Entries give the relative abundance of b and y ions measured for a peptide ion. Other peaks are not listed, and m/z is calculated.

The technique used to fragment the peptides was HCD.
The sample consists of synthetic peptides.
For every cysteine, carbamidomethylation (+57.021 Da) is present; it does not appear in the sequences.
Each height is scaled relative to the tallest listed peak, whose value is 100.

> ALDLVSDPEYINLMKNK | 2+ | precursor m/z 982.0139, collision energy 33
147.11	1% [y1]
185.13	13% [b2]
261.16	10% [y2]
300.16	100% [b3]
389.25	9% [y3]
413.24	40% [b4]
512.31	13% [b5]
520.29	11% [y4]
599.34	1% [b6]
625.33	10% [y10^2]
633.38	7% [y5]
682.85	2% [y11^2]
714.37	4% [b7]
726.36	4% [y12^2]
747.42	15% [y6]
775.90	2% [y13^2]
832.44	4% [y14^2]
860.50	8% [y7]
889.95	2% [y15^2]
1023.57	7% [y8]
1152.61	2% [y9]
1249.66	60% [y10]
1364.69	10% [y11]
1451.72	30% [y12]
1550.79	8% [y13]

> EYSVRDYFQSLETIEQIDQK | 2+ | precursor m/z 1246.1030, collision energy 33
147.11	22% [y1]
275.17	100% [y2]
293.11	2% [b2]
390.20	89% [y3]
503.28	48% [y4]
631.34	40% [y5]
635.31	16% [b5]
638.29	11% [b10^2]
694.83	9% [b11^2]
750.34	29% [b6]
759.35	15% [b12^2]
760.38	70% [y6]
809.87	16% [b13^2]
873.47	21% [y7]
913.41	22% [b7]
930.94	4% [b15^2]
974.52	36% [y8]
1056.53	3% [y17^2]
1060.47	31% [b8]
1100.05	13% [y18^2]
1103.56	22% [y9]
1181.58	12% [y19^2]
1188.53	45% [b9]
1216.64	10% [y10]
1275.56	26% [b10]
1303.67	15% [y11]
1388.65	30% [b11]
1517.69	39% [b12]
1618.74	15% [b13]
1731.82	13% [b14]
1860.86	13% [b15]

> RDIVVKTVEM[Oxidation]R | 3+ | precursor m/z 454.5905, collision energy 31
175.12	16% [y1]
272.14	11% [b2]
275.64	2% [y4^2]
322.15	8% [y2]
326.16	6% [y5^2]
385.22	34% [b3]
390.21	14% [y6^2]
406.75	20% [b7^2]
451.20	43% [y3]
456.29	25% [b8^2]
484.29	98% [b4]
550.27	39% [y4]
583.36	100% [b5]
651.31	71% [y5]
711.45	49% [b6]
779.41	17% [y6]

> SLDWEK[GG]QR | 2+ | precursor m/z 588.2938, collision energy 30
175.12	12% [y1]
201.12	37% [b2]
303.18	15% [y2]
316.15	25% [b3]
430.72	12% [y5^2]
488.24	25% [y6^2]
502.23	2% [b4]
544.78	6% [y7^2]
545.32	41% [y3]
631.27	2% [b5]
674.36	61% [y4]
860.44	52% [y5]
873.41	2% [b6]
975.46	100% [y6]

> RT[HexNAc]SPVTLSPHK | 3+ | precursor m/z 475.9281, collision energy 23
147.11	7% [y1]
234.63	4% [y4^2]
284.17	11% [y2]
291.17	8% [y5^2]
323.16	2% [b4^2]
341.70	26% [y6^2]
372.70	8% [b5^2]
381.22	37% [y3]
423.22	4% [b6^2]
439.76	1% [y8^2]
468.26	36% [y4]
581.34	37% [y5]
640.34	6% [b10^2]
682.39	100% [y6]
744.39	20% [b5]
781.46	2% [y7]
845.44	12% [b6]

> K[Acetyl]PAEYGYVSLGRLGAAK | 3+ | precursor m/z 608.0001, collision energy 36
147.11	30% [y1]
218.15	14% [y2]
268.17	19% [b2]
289.19	2% [y3]
339.20	26% [b3]
346.21	3% [y4]
436.77	13% [y9^2]
459.29	4% [y5]
468.25	12% [b4]
486.30	3% [y10^2]
596.35	15% [y12^2]
631.31	3% [b5]
672.42	38% [y7]
677.88	21% [y13^2]
688.33	23% [b6]
742.40	14% [y14^2]
777.92	26% [y15^2]
785.50	27% [y8]
826.44	26% [y16^2]
851.39	13% [b7]
872.53	100% [y9]
971.60	49% [y10]
1134.66	14% [y11]
1191.68	29% [y12]
1354.75	18% [y13]
1483.79	2% [y14]
1554.83	7% [y15]

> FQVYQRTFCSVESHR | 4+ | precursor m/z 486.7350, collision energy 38
156.59	3% [y2^2]
175.12	74% [y1]
200.11	6% [y3^2]
264.63	4% [y4^2]
276.13	60% [b2]
292.13	6% [y7^3]
312.18	12% [y2]
314.16	3% [y5^2]
341.16	2% [y8^3]
375.20	7% [b3]
399.21	65% [y3]
437.70	2% [y7^2]
462.24	4% [b7^2]
511.23	9% [y8^2]
528.25	100% [y4]
535.77	2% [b8^2]
627.32	23% [y5]
639.80	11% [y10^2]
666.32	2% [b5]
703.83	28% [y11^2]
714.35	36% [y6]
785.36	50% [y12^2]
834.90	2% [y13^2]
874.38	11% [y7]
923.47	2% [b7]
1021.45	3% [y8]
1122.50	4% [y9]

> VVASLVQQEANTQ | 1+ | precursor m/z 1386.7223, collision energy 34
147.08	9% [y1]
199.14	32% [b2]
248.12	14% [y2]
270.18	22% [b3]
357.21	36% [b4]
362.17	4% [y3]
433.20	4% [y4]
470.30	100% [b5]
562.25	2% [y5]
569.37	32% [b6]
690.31	4% [y6]
697.42	12% [b7]
818.36	2% [y7]
825.48	10% [b8]
954.53	10% [b9]
1025.56	2% [b10]

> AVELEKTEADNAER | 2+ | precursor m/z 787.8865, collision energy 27
171.11	23% [b2]
175.12	10% [y1]
300.16	44% [b3]
304.16	3% [y2]
375.20	6% [y3]
413.24	26% [b4]
489.24	40% [y4]
517.25	13% [y9^2]
542.28	28% [b5]
581.77	8% [y10^2]
604.27	15% [y5]
638.31	47% [y11^2]
670.38	11% [b6]
675.31	23% [y6]
702.83	66% [y12^2]
752.37	11% [y13^2]
771.42	16% [b7]
804.35	37% [y7]
900.47	13% [b8]
905.40	100% [y8]
971.50	6% [b9]
1033.49	56% [y9]
1086.53	23% [b10]
1162.53	44% [y10]
1275.62	10% [y11]
1404.66	6% [y12]

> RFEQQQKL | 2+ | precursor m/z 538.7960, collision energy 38
132.10	5% [y1]
260.20	32% [y2]
281.14	11% [b4^2]
304.18	30% [b2]
345.17	3% [b5^2]
433.22	76% [b3]
561.28	92% [b4]
689.34	100% [b5]
817.40	74% [b6]
945.49	6% [b7]